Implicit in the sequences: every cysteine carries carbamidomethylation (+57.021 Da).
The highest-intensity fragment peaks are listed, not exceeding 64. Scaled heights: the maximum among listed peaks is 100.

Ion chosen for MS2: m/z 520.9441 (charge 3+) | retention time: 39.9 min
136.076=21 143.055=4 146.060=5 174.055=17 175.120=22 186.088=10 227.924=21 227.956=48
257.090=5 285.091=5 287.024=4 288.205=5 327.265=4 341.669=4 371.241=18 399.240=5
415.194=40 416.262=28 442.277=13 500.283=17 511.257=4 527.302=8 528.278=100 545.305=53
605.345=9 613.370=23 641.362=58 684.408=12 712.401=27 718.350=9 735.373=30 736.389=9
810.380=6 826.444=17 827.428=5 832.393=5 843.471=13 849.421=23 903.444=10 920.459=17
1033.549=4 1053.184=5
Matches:
  REELIANW[+3.9949]EQIR - 90%
Modified residues: oxidation to kynurenine on W8; Elemental formula: C67H109N21O22; Calculated mass: 1559.8056 Da; Mass error: +3.1 ppm; Explained intensity: 71%; Backbone bonds with an ion: 9 of 11; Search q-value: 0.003; Residues the ladder does not order: R1-E3
What each peak is: 175.120 y1 | 186.088 AN internal | 288.205 y2 | 399.240 y3-NH3 | 415.194 b3 | 416.262 y3 | 500.283 a4 | 511.257 b4-NH3 | 527.302 y4-H2O | 528.278 b4 | 545.305 y4 | 613.370 a5 | 641.362 b5 | 684.408 a6 | 712.401 b6 | 718.350 y5-NH3 | 735.373 y5 | 826.444 b7 | 832.393 y6-NH3 | 849.421 y6 | 903.444 y7-NH3 | 920.459 y7 | 1033.549 y8

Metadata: The study covers Mus musculus and Heterocephalus glaber. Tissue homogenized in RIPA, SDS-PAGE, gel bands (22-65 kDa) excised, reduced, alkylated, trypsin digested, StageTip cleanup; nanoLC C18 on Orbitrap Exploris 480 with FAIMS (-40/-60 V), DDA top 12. Recorded for this sample: extract: in-gel tryptic digest. Enzyme: trypsin. The fragmentation method was HCD, and the measurements were made on Orbitrap Exploris 480.